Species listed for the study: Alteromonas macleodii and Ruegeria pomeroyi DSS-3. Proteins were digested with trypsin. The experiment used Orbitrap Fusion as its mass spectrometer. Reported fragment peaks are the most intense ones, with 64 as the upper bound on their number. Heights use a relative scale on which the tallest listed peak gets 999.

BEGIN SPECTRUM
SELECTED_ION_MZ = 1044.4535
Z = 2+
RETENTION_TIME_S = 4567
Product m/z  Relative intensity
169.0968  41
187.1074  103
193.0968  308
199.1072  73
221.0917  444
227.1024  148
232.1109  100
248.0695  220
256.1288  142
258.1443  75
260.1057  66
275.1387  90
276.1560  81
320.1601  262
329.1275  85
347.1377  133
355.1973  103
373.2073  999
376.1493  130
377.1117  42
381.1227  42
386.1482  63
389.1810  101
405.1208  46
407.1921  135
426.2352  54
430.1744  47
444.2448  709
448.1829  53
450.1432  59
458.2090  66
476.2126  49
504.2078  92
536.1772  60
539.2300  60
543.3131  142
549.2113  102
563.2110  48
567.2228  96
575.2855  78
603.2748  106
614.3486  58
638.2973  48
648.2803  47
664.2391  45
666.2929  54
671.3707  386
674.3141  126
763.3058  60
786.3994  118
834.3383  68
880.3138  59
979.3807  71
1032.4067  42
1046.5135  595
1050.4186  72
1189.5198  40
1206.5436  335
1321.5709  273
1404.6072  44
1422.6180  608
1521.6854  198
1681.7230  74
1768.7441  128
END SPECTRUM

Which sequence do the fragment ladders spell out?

Precursor: m/z 1044.4535; charge: 2+; neutral mass: 2086.892 Da.

The y ladder begins at 19.018 (water plus a proton) and is read from the C-terminus:
y2 276.1560: +257.1382 = a gap (could be E + K, or R + T, in either order)
y3 373.2073: +97.0513 = P
y4 444.2448: +71.0375 = A
y5 543.3131: +99.0683 = V
y6 614.3486: +71.0355 = A
y7 671.3707: +57.0221 = G
y8 786.3994: +115.0287 = D
y10 1046.5135: +260.1141 = a gap (could be L/I + M(+15.99), or P + Y, in either order)
y11 1206.5436: +160.0301 = C(+57.02)
y12 1321.5709: +115.0273 = D
y13 1422.6180: +101.0471 = T
y14 1521.6854: +99.0674 = V
y15 1681.7230: +160.0376 = C(+57.02)
y16 1768.7441: +87.0211 = S
Difference between MH+ and the last y ion: 319.16 = a gap (could be R + Y, in either order)

b-ion series, N-terminus onward, starting at 1.007 (a proton):
b2 221.0917: +220.0844 = a gap (could be G + Y, in either order)
b3 320.1601: +99.0684 = V
b4 407.1921: +87.0320 = S
b5 567.2228: +160.0307 = C(+57.02)
b6 666.2929: +99.0701 = V

So far the sequence reads <gap 220.0844>VSC[Carbamidomethyl]VTDC[Carbamidomethyl]<gap 260.1141>DGAVAP<gap 257.1382>, with masses in place of the unread parts.

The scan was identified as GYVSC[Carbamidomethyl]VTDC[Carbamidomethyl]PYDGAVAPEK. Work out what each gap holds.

220.0844 = GY (calculated 220.085)
260.1141 = PY (calculated 260.116)
257.1382 = EK (calculated 257.138)
Its calculated mass is 2086.898 Da, and the precursor gives 2086.892.

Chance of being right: 99%
Marked peaks:
internal-AP 169.10
internal-VS 187.11
a2 193.10
internal-PE-CO 199.11
b2 221.09
internal-PE 227.10
internal-C[Carbamidomethyl]V-CO 232.11
internal-SC[Carbamidomethyl] 248.07
y2-H2O 258.14
internal-C[Carbamidomethyl]V 260.11
y2 276.16
b3 320.16
internal-VSC[Carbamidomethyl]-H2O 329.13
internal-VSC[Carbamidomethyl] 347.14
y3-H2O 355.20
y3 373.21
internal-PYD 376.15
internal-TDC[Carbamidomethyl] 377.11
b4-H2O 389.18
b4 407.19
y4-H2O 426.24
y4 444.24
internal-SC[Carbamidomethyl]VT 448.18
internal-PYDGA 504.21
internal-DC[Carbamidomethyl]PY 536.18
a5 539.23
y5 543.31
b5-H2O 549.21
b5 567.22
internal-PYDGAV 603.27
y6 614.35
a6 638.30
b6-H2O 648.28
b6 666.29
y7 671.37
y8 786.40
y10 1046.51
y11-NH3 1189.52
y11 1206.54
y12 1321.57
y13-H2O 1404.61
y13 1422.62
y14 1521.69
y15 1681.72
y16 1768.74